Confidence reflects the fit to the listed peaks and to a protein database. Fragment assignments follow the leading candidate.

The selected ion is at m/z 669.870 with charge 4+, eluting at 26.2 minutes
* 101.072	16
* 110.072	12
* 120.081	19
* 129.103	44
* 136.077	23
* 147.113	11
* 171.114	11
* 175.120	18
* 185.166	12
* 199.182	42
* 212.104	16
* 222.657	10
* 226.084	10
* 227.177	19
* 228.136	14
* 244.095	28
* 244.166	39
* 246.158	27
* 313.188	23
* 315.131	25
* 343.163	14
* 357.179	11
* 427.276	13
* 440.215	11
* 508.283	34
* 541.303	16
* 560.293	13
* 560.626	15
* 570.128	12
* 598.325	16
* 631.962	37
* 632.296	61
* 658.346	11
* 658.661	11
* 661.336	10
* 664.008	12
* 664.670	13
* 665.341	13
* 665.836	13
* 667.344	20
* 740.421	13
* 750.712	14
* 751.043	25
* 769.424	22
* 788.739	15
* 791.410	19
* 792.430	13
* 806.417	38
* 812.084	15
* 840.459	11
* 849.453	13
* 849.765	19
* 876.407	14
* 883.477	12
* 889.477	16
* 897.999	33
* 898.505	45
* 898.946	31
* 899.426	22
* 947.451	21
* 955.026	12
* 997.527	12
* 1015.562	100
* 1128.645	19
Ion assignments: 147.11 is y1, 1015.56 is y8, 508.28 is y8++, 1128.65 is y9, 792.43 is y13++, 849.45 is y14++, 898.00 is y15++, 955.03 is y16++, 227.18 is b2, 541.30 is b5, 129.10 is y1-H2O, 997.53 is y8-H2O, 840.46 is y14-H2O++, 889.48 is y15-NH3++, 199.18 is a2, 315.13 is int. NEA, 343.16 is int. NLD, 357.18 is int. LNE, 440.22 is int. PNLD, 667.34 is int. PNLDQV, 101.07 is immonium Q, 110.07 is immonium H, 136.08 is immonium Y, 898.51 is y15++ M+1
Assignment: LLNEAVQNPNLDQVIPTYHKIEK (90%)
Formula: C120H194N32O37
Calculated mass: 2675.4283 Da
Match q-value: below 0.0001
Protein: Periplasmic oligopeptide-binding protein (DEACI_1014, A0A8S0WWL1)
Protein positions: 494-516

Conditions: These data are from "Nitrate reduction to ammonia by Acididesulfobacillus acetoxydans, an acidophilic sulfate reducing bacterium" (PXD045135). Species: Acididesulfobacillus acetoxydans. Sample conditions: strain: DSM 29876; material: cells; medium: anoxic basal medium with glycerol and yeast extract; time: mid-exponential phase; treatment: nitrate as electron acceptor (20 mM nitrate). Proteins were digested with trypsin. For these measurements the instrument was Orbitrap Exploris 480 and fragmentation was done by HCD.